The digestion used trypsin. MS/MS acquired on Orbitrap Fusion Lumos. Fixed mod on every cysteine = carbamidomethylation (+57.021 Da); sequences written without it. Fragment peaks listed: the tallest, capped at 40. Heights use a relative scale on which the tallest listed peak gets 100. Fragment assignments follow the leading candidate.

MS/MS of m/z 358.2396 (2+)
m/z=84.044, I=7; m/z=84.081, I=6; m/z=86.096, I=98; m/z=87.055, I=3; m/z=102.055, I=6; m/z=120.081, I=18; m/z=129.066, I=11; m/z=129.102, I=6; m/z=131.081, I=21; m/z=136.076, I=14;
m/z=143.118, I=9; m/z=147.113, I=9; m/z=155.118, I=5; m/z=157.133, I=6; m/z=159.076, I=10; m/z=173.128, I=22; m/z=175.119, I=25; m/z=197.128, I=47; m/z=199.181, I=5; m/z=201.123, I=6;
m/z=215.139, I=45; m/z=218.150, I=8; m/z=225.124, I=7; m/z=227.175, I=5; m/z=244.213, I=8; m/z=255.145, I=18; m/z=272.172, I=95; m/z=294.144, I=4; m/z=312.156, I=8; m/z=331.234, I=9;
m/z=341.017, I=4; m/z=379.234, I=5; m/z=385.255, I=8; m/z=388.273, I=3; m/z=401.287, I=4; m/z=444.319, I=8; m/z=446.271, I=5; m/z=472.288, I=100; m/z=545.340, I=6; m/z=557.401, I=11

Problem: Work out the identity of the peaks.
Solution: 147.113: y1 +K | 218.150: y2 +A | 331.234: y3 +L | 444.319: y4 +I | 557.401: y5 +L | 159.076: b2 +SA | 129.102: y1-H2O | 201.123: y2-NH3 | 131.081: a2 | 84.081: imm(K-NH3) | 86.096: imm(L/I)

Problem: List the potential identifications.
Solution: SALILAK, 99%